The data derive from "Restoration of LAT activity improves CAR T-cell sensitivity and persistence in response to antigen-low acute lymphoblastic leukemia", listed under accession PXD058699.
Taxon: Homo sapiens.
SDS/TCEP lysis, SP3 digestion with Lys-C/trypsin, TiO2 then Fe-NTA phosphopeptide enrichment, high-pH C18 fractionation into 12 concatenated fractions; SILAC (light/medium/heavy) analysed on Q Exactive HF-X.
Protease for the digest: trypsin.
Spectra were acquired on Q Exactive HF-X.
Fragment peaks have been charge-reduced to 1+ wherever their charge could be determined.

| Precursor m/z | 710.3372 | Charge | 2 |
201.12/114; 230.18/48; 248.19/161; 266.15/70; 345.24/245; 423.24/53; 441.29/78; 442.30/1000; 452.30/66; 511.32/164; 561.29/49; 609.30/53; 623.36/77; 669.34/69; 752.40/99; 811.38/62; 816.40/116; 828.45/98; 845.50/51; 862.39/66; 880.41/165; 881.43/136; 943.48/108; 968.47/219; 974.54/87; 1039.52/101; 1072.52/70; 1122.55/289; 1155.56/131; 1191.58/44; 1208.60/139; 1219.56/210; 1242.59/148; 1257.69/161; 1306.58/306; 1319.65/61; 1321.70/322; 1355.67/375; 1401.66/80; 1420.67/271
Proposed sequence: LSM(+15.99)EDSK(+4.03)S(+79.97)PPPK(+4.03) - very strong, 99%
Molecular formula: C56H87[2H]8N14O24PS
Calculated monoisotopic mass: 1418.6604 Da
Intensity explained: 55%
Cleavages seen: 9 of 11
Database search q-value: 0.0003
From protein: Regulation of nuclear pre-mRNA domain-containing protein 1B (RPRD1B, Q9NQG5)
Protein positions: 127-138
Taxon: Homo sapiens
Peak annotations: 201.12 is b2; 230.18 is y2-H2O; 248.19 is y2; 345.24 is y3; 442.30 is y4; 511.32 is y5-H3PO4; 561.29 is y10-H3PO4^2; 609.30 is y5; 811.38 is b7; 828.45 is y7; 845.50 is y8-H3PO4; 880.41 is b8-H3PO4; 943.48 is y8; 974.54 is y9-H3PO4; 1072.52 is y9; 1155.56 is y10-CH4SO; 1208.60 is y11-H3PO4; 1219.56 is y10; 1242.59 is y11-CH4SO; 1306.58 is y11